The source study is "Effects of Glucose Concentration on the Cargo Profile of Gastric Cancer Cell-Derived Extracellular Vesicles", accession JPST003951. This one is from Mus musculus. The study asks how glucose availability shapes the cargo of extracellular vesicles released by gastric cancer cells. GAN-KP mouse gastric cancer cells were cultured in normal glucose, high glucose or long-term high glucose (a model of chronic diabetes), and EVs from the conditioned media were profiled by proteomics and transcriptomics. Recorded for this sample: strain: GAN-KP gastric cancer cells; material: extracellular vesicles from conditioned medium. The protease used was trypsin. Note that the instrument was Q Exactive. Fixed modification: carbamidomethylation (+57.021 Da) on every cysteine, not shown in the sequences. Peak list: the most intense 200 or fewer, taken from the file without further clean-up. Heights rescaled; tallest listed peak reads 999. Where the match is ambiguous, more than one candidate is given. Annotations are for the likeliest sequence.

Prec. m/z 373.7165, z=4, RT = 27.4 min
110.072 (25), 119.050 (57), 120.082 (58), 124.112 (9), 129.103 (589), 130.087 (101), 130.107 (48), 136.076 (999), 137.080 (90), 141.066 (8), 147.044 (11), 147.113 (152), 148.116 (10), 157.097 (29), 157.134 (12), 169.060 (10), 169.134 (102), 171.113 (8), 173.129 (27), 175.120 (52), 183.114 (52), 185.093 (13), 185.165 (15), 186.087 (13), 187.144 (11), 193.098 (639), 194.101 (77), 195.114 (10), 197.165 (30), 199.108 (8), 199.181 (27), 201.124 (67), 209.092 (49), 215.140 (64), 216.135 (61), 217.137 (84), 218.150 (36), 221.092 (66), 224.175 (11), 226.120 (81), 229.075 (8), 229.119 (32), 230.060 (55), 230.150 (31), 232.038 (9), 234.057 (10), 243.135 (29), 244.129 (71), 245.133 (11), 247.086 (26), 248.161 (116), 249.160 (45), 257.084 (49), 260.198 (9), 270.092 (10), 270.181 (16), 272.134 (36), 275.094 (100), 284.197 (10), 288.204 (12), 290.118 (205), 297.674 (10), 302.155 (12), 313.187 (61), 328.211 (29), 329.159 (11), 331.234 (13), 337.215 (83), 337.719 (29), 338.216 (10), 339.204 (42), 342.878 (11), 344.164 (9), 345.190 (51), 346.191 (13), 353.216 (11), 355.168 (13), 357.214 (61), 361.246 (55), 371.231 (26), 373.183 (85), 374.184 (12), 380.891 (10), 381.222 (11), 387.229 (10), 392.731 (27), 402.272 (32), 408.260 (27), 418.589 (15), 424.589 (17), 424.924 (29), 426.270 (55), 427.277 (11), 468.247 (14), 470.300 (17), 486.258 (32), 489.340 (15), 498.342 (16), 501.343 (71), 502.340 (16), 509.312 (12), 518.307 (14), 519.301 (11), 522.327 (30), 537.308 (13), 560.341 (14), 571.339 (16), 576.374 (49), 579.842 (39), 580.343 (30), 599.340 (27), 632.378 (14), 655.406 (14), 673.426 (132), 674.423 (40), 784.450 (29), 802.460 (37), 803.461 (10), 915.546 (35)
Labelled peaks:
y1: 147.113
y2: 248.161
y3: 361.246
y4: 489.340
y5: 576.374
y6: 673.426
y6++: 337.215
y7: 802.460
y8: 915.546
y9++: 522.327
y10++: 579.842
y11+++: 424.589
b2: 221.092
y1-H2O: 129.103
y1-NH3: 130.087
y2-H2O: 230.150
y6-H2O: 655.406
y6-H2O++: 328.211
y7-H2O: 784.450
y7-H2O++: 392.731
a2: 193.098
PS-CO internal: 157.097
PS internal: 185.093
IT-CO internal: 187.144
LD-CO internal: 201.124
IT internal: 215.140
SK internal: 216.135
LD internal: 229.119
LE internal: 243.135
DK internal: 244.129
PSK internal: 313.187
KLE-H2O internal: 353.216
LDK internal: 357.214
KLE internal: 371.231
PSKI internal: 426.270
LDKL internal: 470.300
DKLE internal: 486.258
Y immonium: 136.076
y1-H2O iso1: 130.107
Y immonium iso1: 137.080
y1 iso1: 148.116
a2 iso1: 194.101
DK internal iso1: 245.133
y6++ iso1: 337.719
PSKI internal iso1: 427.277
y10++ iso1: 580.343
y7 iso1: 803.461
Match: GYLDKLEPSKITK, firm
Mass error: +1.6 ppm | From protein: ATP synthase F(1) complex subunit alpha, mitochondrial (Atp5f1a, Q03265) | Residues: 494-506 | Species: Mus musculus | Neutral mass: 1490.837 Da